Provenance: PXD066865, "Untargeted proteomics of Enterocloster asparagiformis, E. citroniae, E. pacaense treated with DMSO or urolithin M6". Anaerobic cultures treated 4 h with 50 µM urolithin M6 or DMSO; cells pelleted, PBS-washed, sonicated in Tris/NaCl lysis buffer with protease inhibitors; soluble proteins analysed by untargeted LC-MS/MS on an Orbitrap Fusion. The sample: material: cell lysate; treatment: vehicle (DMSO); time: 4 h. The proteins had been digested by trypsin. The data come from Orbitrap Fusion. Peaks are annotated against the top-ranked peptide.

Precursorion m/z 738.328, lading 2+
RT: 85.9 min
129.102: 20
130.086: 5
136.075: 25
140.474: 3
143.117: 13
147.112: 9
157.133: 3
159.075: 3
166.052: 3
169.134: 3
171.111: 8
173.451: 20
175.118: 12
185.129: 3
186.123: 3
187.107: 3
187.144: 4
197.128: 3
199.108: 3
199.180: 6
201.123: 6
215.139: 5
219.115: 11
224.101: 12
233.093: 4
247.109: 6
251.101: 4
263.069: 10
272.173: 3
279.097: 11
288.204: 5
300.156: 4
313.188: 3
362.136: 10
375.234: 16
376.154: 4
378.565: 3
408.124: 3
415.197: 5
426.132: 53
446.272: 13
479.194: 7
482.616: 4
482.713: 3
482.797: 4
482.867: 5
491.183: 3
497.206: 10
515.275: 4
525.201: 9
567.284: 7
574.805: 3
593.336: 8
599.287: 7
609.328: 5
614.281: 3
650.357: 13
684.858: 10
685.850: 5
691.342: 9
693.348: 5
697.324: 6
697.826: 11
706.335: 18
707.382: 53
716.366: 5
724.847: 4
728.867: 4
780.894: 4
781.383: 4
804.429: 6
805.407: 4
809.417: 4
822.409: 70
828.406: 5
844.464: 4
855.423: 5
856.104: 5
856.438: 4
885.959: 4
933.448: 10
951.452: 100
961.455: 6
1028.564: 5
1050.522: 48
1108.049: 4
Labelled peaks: y1+ +R = 175.118, y2+ +I = 288.204, y3+ +S = 375.234, y4+ +A = 446.272, y5+ +F = 593.336, y6+ +G = 650.357, y7+ +G = 707.382, y8+ +D = 822.409, y9+ +E = 951.452, y10+ +V = 1050.522, y11++ +M[+15.9949] = 599.287, b2+ +YD = 279.097, b3+ +M[+15.9949] = 426.132, b4+ +V = 525.201, y9-H2O+ = 933.448, y11-CH4SO++ = 567.284, b3-CH4SO+ = 362.136, b3-H2O+ = 408.124, a2+ = 251.101, a4+ = 497.206, AS internal = 159.075, SI internal = 201.123, M[+15.9949]V-CO internal = 219.115, M[+15.9949]V internal = 247.109, DM[+15.9949] internal = 263.069, M[+15.9949]VE internal = 376.154, DM[+15.9949]VE internal = 491.183, Y immonium = 136.075
Possible sequences:
1) YDM[+15.9949]VEDGGFASIR, near certain
Source protein: Small ribosomal subunit protein uS8 (rpsH, A0A3E2V8J0)
Location: 49-61
Taxon: Enterocloster citroniae
Precursor neutral mass: 1474.641 Da
Residues whose order the peaks leave open: Y1-D2